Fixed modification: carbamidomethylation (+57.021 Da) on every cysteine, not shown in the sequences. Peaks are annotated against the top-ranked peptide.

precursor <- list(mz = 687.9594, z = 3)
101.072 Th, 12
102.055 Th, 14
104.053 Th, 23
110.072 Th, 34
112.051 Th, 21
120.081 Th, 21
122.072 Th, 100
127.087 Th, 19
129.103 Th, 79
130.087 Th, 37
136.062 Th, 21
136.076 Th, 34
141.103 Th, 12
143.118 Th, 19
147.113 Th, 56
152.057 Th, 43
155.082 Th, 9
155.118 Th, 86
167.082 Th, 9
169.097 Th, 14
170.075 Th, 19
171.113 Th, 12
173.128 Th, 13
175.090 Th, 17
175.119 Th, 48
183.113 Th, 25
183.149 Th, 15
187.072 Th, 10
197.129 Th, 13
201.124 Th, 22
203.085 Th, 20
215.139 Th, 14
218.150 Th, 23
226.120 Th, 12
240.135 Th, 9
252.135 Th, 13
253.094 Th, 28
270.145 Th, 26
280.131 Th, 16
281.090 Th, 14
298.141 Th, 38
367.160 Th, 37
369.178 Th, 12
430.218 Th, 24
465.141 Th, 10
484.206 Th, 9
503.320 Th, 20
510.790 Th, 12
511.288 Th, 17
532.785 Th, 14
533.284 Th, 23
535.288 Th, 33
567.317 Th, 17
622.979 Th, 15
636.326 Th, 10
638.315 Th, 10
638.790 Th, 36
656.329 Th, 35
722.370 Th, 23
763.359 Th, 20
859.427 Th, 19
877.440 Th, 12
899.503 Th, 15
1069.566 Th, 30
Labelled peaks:
- y1-H2O, 129.103
- y1, 147.113
- b3-H3PO4, 298.141
- y1-NH3, 130.087
- H immonium, 110.072
- y10++, 535.288
- y10, 1069.566
- a2, 253.094
- b2-H3PO4, 183.113
- y8++, 430.218
- M immonium, 104.053
- y7, 722.370
- y8, 859.427
- b2, 281.090
- y12++, 636.326
- b4-H3PO4, 465.141
Match: S(ph)IDS(ph)IDAMPLHSSNTSVK 0.90
Monoisotopic mass: 2060.8527 Da
Precursor error: +1.8 ppm
Intensity explained: 32%
Species: Neurospora crassa
Observed mass: 2060.856 Da
Residues the ladder does not order: S1-I2, D3-D6, A7-M8, P9-L10, S12-V17

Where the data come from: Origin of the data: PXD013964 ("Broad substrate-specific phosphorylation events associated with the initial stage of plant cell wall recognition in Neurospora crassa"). Sample organism: Neurospora crassa. Conditions of this sample: strain: FGSC 2489; genotype: wild type; medium: Vogel's salts, pre-grown on 2% sucrose; treatment: D-glucose; dose: 2 mM; time: 2 minute; extract: IMAC phosphopeptide enrichment. Enzymatic digestion was performed using trypsin. Acquisition was done on Q Exactive.